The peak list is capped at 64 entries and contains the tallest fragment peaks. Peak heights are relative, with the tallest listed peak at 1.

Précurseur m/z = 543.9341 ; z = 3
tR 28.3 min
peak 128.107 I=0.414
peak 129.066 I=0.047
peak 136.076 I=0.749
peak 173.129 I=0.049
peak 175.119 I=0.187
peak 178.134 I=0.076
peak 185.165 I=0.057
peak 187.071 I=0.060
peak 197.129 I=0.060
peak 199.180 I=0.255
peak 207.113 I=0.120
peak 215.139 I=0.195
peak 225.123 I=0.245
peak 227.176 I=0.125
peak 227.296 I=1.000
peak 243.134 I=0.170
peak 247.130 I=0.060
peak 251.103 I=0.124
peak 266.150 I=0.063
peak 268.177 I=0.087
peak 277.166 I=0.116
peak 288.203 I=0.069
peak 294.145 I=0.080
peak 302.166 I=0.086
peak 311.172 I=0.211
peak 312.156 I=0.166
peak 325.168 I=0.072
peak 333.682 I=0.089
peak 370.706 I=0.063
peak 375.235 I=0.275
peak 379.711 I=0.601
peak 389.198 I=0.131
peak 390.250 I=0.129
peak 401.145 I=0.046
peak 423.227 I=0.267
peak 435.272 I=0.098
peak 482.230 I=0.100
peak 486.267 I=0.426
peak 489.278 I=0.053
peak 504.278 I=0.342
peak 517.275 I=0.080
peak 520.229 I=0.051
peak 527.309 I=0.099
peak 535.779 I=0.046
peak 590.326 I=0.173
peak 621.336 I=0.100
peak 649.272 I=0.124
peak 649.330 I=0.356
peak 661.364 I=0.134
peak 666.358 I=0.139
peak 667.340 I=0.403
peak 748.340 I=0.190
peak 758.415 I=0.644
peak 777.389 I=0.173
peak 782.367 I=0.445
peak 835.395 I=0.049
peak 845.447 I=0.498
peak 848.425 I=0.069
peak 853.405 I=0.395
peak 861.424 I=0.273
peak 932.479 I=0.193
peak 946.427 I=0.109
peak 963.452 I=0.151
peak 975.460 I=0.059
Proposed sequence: LRSEYQADYESLR - 99%
Mods: none; Chemical formula: C70H108N20O25; Error: +0.6 ppm; Share of listed intensity explained: 37%; Protein: Apolipoprotein B-100 (APOB, P04114); Protein's organism: Homo sapiens; Termini: one end was not made by the enzyme
Interpreted peaks: imm(Y) = 136.076; y(1) = 175.119; y(2) = 288.203; b(5)++ = 325.168; y(3) = 375.235; b(6)++ = 389.198; b(8)++ = 482.230; b(4) = 486.267; y(4) = 504.278; a(5) = 621.336; b(5) = 649.330; y(5) = 667.340; b(6) = 777.389; y(6) = 782.367; y(7)-H2O = 835.395; b(7) = 848.425; y(7) = 853.405; b(8)-NH3 = 946.427; b(8) = 963.452

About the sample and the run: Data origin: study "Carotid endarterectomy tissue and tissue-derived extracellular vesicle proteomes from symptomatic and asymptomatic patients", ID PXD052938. The sample was obtained from Homo sapiens. Proteolysis: trypsin. MS/MS on Orbitrap Exploris 480, fragmentation by HCD.